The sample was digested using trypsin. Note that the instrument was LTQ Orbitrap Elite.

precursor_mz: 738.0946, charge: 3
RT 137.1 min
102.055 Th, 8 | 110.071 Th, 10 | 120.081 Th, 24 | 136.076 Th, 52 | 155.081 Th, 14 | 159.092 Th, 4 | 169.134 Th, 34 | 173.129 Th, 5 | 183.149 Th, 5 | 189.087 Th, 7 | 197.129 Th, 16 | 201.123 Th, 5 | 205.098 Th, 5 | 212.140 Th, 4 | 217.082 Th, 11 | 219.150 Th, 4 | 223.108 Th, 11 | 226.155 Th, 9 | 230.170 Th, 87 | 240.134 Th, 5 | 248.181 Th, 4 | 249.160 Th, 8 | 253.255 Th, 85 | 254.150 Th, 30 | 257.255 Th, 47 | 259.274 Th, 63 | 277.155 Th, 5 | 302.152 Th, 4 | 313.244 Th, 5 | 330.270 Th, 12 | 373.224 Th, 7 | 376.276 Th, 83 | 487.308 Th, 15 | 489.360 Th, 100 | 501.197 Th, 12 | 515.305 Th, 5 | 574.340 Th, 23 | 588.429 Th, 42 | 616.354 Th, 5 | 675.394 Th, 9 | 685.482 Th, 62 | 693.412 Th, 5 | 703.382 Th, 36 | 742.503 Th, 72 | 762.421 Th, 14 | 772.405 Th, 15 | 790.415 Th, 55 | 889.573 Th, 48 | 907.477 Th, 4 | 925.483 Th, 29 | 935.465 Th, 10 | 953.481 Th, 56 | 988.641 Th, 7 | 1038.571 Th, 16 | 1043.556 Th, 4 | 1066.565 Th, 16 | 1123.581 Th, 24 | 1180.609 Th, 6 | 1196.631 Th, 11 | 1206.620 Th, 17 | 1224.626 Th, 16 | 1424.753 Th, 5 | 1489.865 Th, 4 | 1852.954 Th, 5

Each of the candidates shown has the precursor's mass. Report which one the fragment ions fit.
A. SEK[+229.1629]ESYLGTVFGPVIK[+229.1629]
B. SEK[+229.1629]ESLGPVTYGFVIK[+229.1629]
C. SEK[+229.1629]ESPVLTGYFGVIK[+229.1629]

A, which is SEK[+229.1629]ESYLGTVFGPVIK[+229.1629].

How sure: very high, 99%
Fragment assignments: 489.360 y(2)+, 230.170 intact tag, 376.276 y(1)+, 742.503 y(5)+, 685.482 y(4)+, 953.481 b(6)+, 790.415 b(5)+, 136.076 Imm-Y, 889.573 y(6)+, 588.429 y(3)+, 703.382 b(4)+, 169.134 internal PV-CO, 254.150 internal GPV, 925.483 a(6)+, 1123.581 b(8)+, 120.081 Imm-F, 574.340 b(3)+, 1206.620 b(9)-H2O+, 1224.626 b(9)+, 1038.571 a(7)+, 197.129 internal PV, 1066.565 b(7)+, 772.405 b(5)-H2O+, 487.308 internal EK[+229.1629], 155.081 internal GP, 762.421 a(5)+, 217.082 b(2)+, 1196.631 a(9)+, 935.465 b(6)-H2O+, 249.160 internal YL-CO, 102.055 Imm-E, 189.087 a(2)+, 988.641 y(7)+, 173.129 internal TV-CO, 201.123 internal TV, 277.155 internal YL, 616.354 internal EK[+229.1629]E, 205.098 internal FG, 302.152 internal FGP